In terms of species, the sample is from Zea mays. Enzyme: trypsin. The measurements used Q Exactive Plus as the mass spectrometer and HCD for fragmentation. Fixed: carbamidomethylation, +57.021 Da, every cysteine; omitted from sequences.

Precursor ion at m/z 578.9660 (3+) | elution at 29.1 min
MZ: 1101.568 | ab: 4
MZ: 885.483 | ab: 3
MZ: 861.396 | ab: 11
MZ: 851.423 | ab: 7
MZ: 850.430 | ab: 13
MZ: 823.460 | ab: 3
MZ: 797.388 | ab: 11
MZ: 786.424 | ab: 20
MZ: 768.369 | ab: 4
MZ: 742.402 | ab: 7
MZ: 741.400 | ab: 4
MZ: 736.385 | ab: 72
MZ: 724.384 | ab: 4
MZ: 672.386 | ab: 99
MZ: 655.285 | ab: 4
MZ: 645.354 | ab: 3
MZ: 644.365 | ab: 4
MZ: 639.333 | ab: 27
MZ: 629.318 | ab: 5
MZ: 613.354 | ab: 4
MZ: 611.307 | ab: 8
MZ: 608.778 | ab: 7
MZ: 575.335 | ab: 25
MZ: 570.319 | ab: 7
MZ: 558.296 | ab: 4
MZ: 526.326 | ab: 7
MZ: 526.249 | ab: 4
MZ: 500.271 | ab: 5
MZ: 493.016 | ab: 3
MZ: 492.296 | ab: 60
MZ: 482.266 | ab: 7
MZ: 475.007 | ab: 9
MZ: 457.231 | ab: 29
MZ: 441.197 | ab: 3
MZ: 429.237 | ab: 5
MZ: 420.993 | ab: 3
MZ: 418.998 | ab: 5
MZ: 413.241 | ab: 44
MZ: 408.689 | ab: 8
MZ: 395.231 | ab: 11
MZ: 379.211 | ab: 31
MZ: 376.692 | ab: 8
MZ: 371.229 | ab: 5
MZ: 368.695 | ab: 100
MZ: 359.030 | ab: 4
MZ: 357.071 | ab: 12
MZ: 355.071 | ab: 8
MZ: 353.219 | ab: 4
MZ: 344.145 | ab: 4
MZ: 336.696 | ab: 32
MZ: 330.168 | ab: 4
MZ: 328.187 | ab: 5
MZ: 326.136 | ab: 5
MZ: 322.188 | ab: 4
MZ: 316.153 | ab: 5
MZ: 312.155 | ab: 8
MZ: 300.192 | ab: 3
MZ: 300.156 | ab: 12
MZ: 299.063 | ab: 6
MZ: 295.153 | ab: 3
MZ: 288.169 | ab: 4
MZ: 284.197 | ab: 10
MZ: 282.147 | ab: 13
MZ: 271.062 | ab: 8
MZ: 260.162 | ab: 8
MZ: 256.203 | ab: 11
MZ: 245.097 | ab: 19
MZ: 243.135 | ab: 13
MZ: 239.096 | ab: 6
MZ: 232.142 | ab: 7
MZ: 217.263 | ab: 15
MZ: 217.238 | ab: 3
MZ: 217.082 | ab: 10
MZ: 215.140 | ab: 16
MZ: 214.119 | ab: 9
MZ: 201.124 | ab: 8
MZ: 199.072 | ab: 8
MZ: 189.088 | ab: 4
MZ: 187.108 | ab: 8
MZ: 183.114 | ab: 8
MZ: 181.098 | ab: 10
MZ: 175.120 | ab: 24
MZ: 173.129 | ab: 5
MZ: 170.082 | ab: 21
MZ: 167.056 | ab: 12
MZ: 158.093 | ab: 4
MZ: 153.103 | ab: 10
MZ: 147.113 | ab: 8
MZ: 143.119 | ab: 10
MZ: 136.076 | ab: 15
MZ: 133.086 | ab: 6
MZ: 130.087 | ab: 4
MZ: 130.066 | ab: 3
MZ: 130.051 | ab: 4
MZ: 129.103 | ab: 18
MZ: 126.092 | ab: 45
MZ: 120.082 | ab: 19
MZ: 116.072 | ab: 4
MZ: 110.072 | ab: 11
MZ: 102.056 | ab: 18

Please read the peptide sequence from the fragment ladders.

The 3+ precursor at m/z 578.9660 corresponds to a neutral mass of 1733.876 Da.

y ladder, starting at 19.018 for water plus a proton, read from the C-terminus:
y1 175.120: +156.102 = R
y2 322.188: +147.068 = F
y3 379.211: +57.023 = G
y4 492.296: +113.085 = L/I
y5 639.333: +147.037 = M(+15.99)
y6 736.385: +97.052 = P
y7 850.430: +114.045 = N
MH+ exceeds the last y ion by 884.45, corresponding to a gap, not read here

With a proton (1.007) as the starting point, the b ladder from the N-terminus reads:
b2 243.135: +242.128 = a gap (could be E + L/I, or K + N, in either order)
b? 457.231: +214.096 = a gap (could be D + V, in either order)
b? 570.319: +113.088 = L/I

From b 570.319, y 850.430 and the neutral mass: 315.14 = a gap (could be E + W, in either order)

Combined: [gap 242.128][gap 214.096]L[gap 315.14]NPM[Oxidation]LGFR. These steps give only the mass of each gap. Any L could be I.

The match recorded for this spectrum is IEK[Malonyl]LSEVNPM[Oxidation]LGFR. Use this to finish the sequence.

IE accounts for the 242.128 gap (calc. 242.127).
K[Malonyl] accounts for the 214.096 gap (calc. 214.095).
SEV accounts for the 315.14 gap (calc. 315.143).
Whole peptide: calculated 1733.866 Da, measured 1733.876.

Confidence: 0.99
Annotation: 102.056 E immonium, 120.082 F immonium, 158.093 y1-NH3, 175.120 y1, 215.140 a2, 243.135 b2, 312.155 int. LSE-H2O, 316.153 int. SEV, 322.188 y2, 330.168 int. LSE, 336.696 y6-CH4SO^2, 368.695 y6^2, 379.211 y3, 429.237 a3, 457.231 b3, 492.296 y4, 570.319 b4, 575.335 y5-CH4SO, 639.333 y5, 672.386 y6-CH4SO, 736.385 y6, 786.424 y7-CH4SO, 850.430 y7, 851.423 y7+i, 1101.568 y10-CH4SO